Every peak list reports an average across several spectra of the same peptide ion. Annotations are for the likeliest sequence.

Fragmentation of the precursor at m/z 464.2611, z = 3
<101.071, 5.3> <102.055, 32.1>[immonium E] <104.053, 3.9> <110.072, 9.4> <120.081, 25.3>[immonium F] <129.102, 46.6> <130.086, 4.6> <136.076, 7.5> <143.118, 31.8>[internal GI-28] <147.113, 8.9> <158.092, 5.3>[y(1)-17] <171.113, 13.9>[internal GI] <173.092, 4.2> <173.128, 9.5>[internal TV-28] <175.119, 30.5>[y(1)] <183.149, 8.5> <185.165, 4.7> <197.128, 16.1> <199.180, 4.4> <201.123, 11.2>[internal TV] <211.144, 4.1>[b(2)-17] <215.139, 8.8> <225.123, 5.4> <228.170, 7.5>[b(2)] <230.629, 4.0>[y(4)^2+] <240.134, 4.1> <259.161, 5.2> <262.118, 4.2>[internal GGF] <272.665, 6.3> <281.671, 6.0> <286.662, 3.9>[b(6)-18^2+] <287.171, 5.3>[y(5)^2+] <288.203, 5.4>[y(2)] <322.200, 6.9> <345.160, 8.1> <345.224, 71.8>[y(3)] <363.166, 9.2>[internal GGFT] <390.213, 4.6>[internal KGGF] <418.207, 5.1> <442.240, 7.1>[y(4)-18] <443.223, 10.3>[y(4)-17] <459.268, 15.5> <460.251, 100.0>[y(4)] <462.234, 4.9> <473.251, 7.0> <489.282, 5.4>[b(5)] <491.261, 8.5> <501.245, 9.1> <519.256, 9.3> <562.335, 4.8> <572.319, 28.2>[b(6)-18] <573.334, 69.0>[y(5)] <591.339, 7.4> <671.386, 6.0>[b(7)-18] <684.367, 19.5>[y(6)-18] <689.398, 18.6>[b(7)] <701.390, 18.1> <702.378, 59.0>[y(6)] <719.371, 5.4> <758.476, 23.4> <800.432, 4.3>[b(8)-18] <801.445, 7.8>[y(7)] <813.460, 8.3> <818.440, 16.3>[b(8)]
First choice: VKGGFTVELN(deam)GIR
Conf.: high
Formula: C62H103N17O19
Calculated mass: 1389.7616 Da
Intensity explained: 68%
Cleavages seen: 9 of 12
From protein: Small ribosomal subunit protein bS1 (rpsA, P0AG67)
Position in protein: 116-128
Order taken from the database: V1-K2, G3-F5

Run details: This sample is of Escherichia coli origin. The technique used to fragment the peptides was HCD.